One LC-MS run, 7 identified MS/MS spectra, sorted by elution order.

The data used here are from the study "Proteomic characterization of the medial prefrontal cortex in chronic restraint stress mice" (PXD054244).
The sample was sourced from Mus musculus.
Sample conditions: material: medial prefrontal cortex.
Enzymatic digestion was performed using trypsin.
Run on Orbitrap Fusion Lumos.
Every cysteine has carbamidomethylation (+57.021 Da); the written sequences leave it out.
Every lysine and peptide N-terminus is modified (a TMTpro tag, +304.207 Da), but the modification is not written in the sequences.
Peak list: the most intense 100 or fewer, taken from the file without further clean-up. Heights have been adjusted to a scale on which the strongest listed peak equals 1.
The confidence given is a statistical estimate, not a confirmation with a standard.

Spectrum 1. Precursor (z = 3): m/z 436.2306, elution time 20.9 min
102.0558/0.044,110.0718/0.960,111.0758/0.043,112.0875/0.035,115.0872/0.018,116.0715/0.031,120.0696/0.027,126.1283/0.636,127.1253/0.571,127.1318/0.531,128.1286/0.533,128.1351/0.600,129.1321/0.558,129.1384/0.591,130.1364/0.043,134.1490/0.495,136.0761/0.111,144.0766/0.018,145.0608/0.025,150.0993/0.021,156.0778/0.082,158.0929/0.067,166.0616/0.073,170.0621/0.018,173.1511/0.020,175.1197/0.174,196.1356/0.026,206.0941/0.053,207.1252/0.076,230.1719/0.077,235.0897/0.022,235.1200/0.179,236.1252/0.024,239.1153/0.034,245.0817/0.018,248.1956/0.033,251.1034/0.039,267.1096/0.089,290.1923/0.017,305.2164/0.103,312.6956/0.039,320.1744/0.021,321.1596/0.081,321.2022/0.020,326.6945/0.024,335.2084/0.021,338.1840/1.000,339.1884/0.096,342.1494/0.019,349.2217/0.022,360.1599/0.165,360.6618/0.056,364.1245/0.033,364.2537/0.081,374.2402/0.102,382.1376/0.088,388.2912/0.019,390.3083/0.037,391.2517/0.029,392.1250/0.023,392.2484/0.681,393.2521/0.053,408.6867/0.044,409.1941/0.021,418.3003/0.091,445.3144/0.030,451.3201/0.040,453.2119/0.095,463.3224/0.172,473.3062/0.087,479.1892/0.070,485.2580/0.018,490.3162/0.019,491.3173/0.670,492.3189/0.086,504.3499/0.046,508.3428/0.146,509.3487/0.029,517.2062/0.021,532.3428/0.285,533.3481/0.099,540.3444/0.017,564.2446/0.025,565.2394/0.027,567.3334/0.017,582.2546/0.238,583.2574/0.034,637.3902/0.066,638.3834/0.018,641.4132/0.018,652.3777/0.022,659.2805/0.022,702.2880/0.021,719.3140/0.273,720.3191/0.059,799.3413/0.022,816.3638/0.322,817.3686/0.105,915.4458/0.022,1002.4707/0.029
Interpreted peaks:
102.0558  immonium E
110.0718  immonium H
111.0758  immonium H iso1
112.0875  immonium R-17
126.1283  reporter
127.1253  reporter
127.1318  reporter
128.1286  reporter
128.1351  reporter
129.1321  reporter
129.1384  reporter
130.1364  reporter
134.1490  reporter
136.0761  immonium Y
158.0929  y1-17
175.1197  y1
207.1252  int. PH-28
235.1200  int. PH
236.1252  int. PH iso1
239.1153  int. HE-28
267.1096  int. HE
305.2164  tag ion
320.1744  y2-18
321.1596  y2-17
338.1840  y2
339.1884  y2 iso1
360.1599  y5^2+
360.6618  y5^2+ iso1
364.1245  int. HED-18
364.2537  a1
382.1376  int. HED
392.2484  b1
393.2521  b1 iso1
408.6867  y6^2+
453.2119  y3
463.3224  a2
473.3062  b2-18
479.1892  int. PHED
485.2580  b6^2+
491.3173  b2
492.3189  b2 iso1
564.2446  y4-18
582.2546  y4
583.2574  y4 iso1
702.2880  y5-17
719.3140  y5
720.3191  y5 iso1
799.3413  y6-17
816.3638  y6
817.3686  y6 iso1
Shortlist:
- SVPHEDYR [0.99]
Theoretical neutral mass: 1305.6638 Da
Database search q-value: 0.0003
Protein's organism: Mus musculus
Order taken from the database: none

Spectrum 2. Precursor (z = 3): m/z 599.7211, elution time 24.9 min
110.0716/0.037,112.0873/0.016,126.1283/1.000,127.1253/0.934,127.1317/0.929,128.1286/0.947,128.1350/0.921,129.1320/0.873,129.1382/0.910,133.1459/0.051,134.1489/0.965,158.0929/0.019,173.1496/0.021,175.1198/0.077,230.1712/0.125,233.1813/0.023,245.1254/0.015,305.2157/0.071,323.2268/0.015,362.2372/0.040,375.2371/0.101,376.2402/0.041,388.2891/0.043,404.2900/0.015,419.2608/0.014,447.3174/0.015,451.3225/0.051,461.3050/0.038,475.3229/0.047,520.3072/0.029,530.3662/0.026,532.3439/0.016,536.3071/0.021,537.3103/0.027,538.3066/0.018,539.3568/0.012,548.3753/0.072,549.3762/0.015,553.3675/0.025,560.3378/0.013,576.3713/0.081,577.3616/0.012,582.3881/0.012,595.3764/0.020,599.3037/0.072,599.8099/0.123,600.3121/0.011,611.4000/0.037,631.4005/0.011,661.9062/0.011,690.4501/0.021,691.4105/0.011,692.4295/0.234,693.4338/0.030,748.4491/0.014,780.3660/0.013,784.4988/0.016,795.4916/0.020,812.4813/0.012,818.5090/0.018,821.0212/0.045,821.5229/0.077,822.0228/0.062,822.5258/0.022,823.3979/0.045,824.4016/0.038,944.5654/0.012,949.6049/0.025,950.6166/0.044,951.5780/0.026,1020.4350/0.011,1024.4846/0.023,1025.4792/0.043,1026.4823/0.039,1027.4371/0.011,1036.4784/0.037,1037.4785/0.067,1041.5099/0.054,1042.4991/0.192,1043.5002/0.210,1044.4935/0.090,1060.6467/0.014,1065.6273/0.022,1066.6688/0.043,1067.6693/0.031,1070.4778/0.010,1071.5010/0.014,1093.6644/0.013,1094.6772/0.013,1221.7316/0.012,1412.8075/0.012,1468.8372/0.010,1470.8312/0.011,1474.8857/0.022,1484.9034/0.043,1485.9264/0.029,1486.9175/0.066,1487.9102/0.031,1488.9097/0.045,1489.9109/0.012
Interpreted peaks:
126.1283  reporter
127.1253  reporter
127.1317  reporter
128.1286  reporter
128.1350  reporter
129.1320  reporter
129.1382  reporter
133.1459  reporter
134.1489  reporter
305.2157  tag ion
362.2372  b1
451.3225  y1
475.3229  b2
548.3753  a3
549.3762  a3 iso1
553.3675  b5^2+
576.3713  b3
577.3616  y3-18
595.3764  y3
611.4000  y6^2+
692.4295  y4
693.4338  y4 iso1
Shortlist:
- GLTPKPGSK [0.99]
Theoretical neutral mass: 1796.1342 Da
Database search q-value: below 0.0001
Protein's organism: Mus musculus
Order taken from the database: P4-K5, G7-S8

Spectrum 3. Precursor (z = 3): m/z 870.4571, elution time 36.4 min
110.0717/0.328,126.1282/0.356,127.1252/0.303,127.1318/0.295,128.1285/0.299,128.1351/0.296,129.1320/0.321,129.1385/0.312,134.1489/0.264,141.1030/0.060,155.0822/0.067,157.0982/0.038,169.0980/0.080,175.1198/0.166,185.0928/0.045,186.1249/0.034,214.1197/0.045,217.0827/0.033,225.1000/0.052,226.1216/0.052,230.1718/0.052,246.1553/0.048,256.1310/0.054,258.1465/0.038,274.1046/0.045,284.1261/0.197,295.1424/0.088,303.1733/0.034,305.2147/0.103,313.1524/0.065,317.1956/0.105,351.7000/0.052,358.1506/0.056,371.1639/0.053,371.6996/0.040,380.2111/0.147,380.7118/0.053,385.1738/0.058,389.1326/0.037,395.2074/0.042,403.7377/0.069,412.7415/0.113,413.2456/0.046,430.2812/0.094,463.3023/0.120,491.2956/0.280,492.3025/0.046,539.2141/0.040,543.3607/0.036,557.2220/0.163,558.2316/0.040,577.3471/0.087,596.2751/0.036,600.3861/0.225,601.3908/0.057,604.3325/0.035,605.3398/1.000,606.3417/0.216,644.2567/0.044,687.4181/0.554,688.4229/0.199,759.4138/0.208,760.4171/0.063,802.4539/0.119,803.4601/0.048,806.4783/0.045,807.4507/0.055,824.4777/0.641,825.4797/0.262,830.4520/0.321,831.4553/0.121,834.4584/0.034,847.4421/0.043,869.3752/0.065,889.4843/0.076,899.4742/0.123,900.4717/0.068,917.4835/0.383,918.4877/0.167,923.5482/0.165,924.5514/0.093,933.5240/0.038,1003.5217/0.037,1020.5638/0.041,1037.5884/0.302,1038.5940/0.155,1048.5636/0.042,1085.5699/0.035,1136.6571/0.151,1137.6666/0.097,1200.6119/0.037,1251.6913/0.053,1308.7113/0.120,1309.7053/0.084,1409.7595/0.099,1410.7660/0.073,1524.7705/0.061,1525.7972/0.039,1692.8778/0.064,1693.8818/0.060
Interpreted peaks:
110.0717  immonium H
126.1282  reporter
127.1252  reporter
127.1318  reporter
128.1285  reporter
128.1351  reporter
129.1320  reporter
129.1385  reporter
134.1489  reporter
141.1030  int. PA-28
155.0822  int. PG
157.0982  int. SP-28
169.0980  int. PA
175.1198  y1
185.0928  int. SP
186.1249  int. VN-28
214.1197  int. VN
217.0827  int. DT
225.1000  int. HS
226.1216  int. PGA
246.1553  y2
256.1310  int. ASP
258.1465  int. SGI
274.1046  int. DTG
284.1261  int. PAD
305.2147  tag ion
313.1524  int. PGAS
317.1956  y3
385.1738  int. PADT
389.1326  int. DTGD
395.2074  int. HSGI
403.7377  y8-18^2+
412.7415  y8^2+
413.2456  y8^2+ iso1
430.2812  y4
463.3023  a1
491.2956  b1
492.3025  b1 iso1
543.3607  y5
557.2220  int. PADTGD
577.3471  a2
600.3861  y6
601.3908  y6 iso1
605.3398  b2
606.3417  b2 iso1
687.4181  y7
688.4229  y7 iso1
759.4138  b4
760.4171  b4 iso1
802.4539  a5
803.4601  a5 iso1
807.4507  y8-17
824.4777  y8
825.4797  y8 iso1
830.4520  b5
831.4553  b5 iso1
889.4843  a6
899.4742  b6-18
900.4717  b6-18 iso1
917.4835  b6
918.4877  b6 iso1
923.5482  y9
924.5514  y9 iso1
1020.5638  y10-17
1037.5884  y10
1038.5940  y10 iso1
1085.5699  b8
1136.6571  y11
1137.6666  y11 iso1
1200.6119  b9
1251.6913  y12
1308.7113  y13
1309.7053  y13 iso1
1409.7595  y14
1410.7660  y14 iso1
1524.7705  y15
1692.8778  y17
1693.8818  y17 iso1
Shortlist:
- WNPGASPADTGDVNVHSGIIAAR [0.99]
Theoretical neutral mass: 2608.3319 Da
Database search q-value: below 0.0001
Protein's organism: Mus musculus
Order taken from the database: P3-G4, P7-A8

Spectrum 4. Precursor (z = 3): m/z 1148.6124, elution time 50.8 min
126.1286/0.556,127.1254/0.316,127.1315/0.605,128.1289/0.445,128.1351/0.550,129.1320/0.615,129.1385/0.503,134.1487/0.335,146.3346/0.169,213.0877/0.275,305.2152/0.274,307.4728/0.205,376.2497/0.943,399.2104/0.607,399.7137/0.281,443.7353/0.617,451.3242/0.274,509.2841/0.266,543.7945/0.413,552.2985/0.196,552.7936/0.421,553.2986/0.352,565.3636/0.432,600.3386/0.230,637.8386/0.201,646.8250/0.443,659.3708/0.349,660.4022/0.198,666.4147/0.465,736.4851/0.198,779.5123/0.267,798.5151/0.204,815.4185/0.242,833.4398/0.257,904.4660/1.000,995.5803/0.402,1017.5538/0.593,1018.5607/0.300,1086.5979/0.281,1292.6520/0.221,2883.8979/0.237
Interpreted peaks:
126.1286  reporter
127.1254  reporter
127.1315  reporter
128.1289  reporter
128.1351  reporter
129.1320  reporter
129.1385  reporter
134.1487  reporter
213.0877  int. PD
305.2152  tag ion
376.2497  b1
451.3242  y1
565.3636  y2
659.3708  b4
666.4147  y3
779.5123  y4
815.4185  b6-18
833.4398  b6
904.4660  b7
995.5803  y6
1017.5538  b8
1018.5607  b8 iso1
1086.5979  b9-18
1292.6520  b11
Shortlist:
- APGESSAISMGIVSVSSPDVSSVSELTNK [0.90]
Theoretical neutral mass: 3442.7998 Da
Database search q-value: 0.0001
Protein's organism: Mus musculus
Order taken from the database: P2-E4, S9-G11, I12-V23, S24-E25

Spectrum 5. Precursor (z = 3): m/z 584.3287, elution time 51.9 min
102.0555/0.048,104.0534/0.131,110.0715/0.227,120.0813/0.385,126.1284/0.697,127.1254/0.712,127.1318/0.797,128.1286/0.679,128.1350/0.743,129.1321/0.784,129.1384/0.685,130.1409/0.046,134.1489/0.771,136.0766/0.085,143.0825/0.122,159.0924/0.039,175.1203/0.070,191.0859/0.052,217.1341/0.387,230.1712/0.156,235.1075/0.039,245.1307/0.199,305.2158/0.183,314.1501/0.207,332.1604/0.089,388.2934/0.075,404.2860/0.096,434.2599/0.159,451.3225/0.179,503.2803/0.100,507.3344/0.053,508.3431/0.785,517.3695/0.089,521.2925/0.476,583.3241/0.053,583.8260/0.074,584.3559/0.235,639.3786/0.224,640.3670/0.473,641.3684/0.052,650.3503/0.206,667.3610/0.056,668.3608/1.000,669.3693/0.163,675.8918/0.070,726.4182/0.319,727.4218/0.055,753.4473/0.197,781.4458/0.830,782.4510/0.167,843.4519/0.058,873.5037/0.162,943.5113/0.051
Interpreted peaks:
102.0555  immonium E
104.0534  immonium M
120.0813  immonium F
126.1284  reporter
127.1254  reporter
127.1318  reporter
128.1286  reporter
128.1350  reporter
129.1321  reporter
129.1384  reporter
130.1409  reporter
134.1489  reporter
217.1341  int. PF-28
235.1075  int. SF
245.1307  int. PF
305.2158  tag ion
314.1501  int. PFS-18
332.1604  int. PFS
434.2599  b1
451.3225  y1
503.2803  b2-18
508.3431  y2
521.2925  b2
640.3670  a3
641.3684  a3 iso1
650.3503  b3-18
668.3608  b3
669.3693  b3 iso1
726.4182  y4
727.4218  y4 iso1
753.4473  a4
781.4458  b4
782.4510  b4 iso1
Shortlist:
- ESFLPFSMGK [0.99]
Theoretical neutral mass: 1749.9621 Da
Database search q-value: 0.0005
Order taken from the database: P5-F6, S7-M8

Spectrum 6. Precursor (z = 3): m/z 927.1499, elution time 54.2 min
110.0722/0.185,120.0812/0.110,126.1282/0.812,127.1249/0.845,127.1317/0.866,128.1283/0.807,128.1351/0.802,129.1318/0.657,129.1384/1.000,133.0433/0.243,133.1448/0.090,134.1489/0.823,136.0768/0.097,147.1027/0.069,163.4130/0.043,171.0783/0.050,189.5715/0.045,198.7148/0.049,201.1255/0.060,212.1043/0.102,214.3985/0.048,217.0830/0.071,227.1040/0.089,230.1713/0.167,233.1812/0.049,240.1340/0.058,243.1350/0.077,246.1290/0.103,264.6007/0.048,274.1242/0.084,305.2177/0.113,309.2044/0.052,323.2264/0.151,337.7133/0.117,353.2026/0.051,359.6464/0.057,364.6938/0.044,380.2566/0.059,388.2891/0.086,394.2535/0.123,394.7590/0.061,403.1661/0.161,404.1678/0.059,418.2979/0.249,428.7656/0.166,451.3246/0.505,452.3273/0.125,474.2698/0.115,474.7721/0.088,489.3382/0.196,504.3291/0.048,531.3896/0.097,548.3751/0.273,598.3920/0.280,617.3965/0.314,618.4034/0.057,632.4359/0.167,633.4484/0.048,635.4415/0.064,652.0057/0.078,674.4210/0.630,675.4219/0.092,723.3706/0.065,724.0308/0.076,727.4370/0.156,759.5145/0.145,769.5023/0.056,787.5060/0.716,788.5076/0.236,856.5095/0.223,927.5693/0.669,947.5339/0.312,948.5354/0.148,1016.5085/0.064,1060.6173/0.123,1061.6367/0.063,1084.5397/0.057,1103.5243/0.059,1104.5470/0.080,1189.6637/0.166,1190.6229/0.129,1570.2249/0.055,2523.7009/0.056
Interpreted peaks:
120.0812  immonium F
126.1282  reporter
127.1249  reporter
127.1317  reporter
128.1283  reporter
128.1351  reporter
129.1318  reporter
129.1384  reporter
133.0433  immonium C(cam)
133.1448  reporter
134.1489  reporter
201.1255  int. LS
217.0830  int. SE
243.1350  int. LE
246.1290  int. IC-28
274.1242  int. IC
305.2177  tag ion
403.1661  int. CLE
404.1678  int. CLE iso1
418.2979  b1
451.3246  y1
452.3273  y1 iso1
489.3382  b2
598.3920  y2
617.3965  b3
618.4034  b3 iso1
674.4210  b4
675.4219  b4 iso1
727.4370  y3
769.5023  b5-18
787.5060  b5
788.5076  b5 iso1
947.5339  b6
948.5354  b6 iso1
1016.5085  y5
1060.6173  b7
1103.5243  y6
1189.6637  b8
Shortlist:
- LAQGICLELSEASSCEEFK [0.99]
Theoretical neutral mass: 2778.4065 Da
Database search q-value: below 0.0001
Protein's organism: Mus musculus
Order taken from the database: L9-S13, C15-E16

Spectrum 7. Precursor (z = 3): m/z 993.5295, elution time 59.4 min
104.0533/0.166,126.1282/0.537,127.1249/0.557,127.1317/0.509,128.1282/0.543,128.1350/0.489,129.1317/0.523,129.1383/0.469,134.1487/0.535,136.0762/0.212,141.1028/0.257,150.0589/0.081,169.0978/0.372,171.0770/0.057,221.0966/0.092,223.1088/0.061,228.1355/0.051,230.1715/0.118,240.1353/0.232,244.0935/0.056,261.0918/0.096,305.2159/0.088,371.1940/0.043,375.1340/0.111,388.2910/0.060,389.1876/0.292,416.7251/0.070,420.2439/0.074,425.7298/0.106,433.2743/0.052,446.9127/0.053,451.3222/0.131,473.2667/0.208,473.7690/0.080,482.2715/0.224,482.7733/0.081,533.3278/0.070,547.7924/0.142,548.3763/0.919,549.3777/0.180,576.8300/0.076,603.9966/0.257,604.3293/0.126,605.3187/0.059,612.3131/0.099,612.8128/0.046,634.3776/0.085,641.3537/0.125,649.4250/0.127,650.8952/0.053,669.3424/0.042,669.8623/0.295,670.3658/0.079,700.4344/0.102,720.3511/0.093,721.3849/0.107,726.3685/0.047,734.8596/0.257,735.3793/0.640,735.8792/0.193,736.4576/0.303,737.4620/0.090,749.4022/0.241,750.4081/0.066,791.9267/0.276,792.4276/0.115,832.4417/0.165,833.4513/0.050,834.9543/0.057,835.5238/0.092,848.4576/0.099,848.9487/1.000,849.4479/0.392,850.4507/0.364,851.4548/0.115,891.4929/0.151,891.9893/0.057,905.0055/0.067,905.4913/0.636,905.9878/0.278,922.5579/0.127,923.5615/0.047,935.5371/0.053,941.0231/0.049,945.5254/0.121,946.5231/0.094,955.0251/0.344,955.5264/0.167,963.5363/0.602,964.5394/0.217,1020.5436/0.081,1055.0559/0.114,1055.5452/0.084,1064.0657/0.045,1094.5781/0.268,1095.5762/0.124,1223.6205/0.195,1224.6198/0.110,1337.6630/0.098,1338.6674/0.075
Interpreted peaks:
104.0533  immonium M
126.1282  reporter
127.1249  reporter
127.1317  reporter
128.1282  reporter
128.1350  reporter
129.1317  reporter
129.1383  reporter
134.1487  reporter
305.2159  tag ion
375.1340  int. MEN
420.2439  b1
451.3222  y1
533.3278  b2
548.3763  y2
549.3777  y2 iso1
634.3776  b3
649.4250  y3
736.4576  y4
737.4620  y4 iso1
749.4022  b4
750.4081  b4 iso1
832.4417  b5-18
833.4513  b5-18 iso1
835.5238  y5
922.5579  y6
923.5615  y6 iso1
935.5371  a6
945.5254  b6-18
946.5231  b6-18 iso1
963.5363  b6
964.5394  b6 iso1
1094.5781  b7
1095.5762  b7 iso1
1223.6205  b8
1224.6198  b8 iso1
1337.6630  b9
1338.6674  b9 iso1
Shortlist:
- DLTDTLMENMSSLTSLSVSTPK [0.99]
Theoretical neutral mass: 2977.5485 Da
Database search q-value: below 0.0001
Protein's organism: Mus musculus
Order taken from the database: T5-L6, M10-L16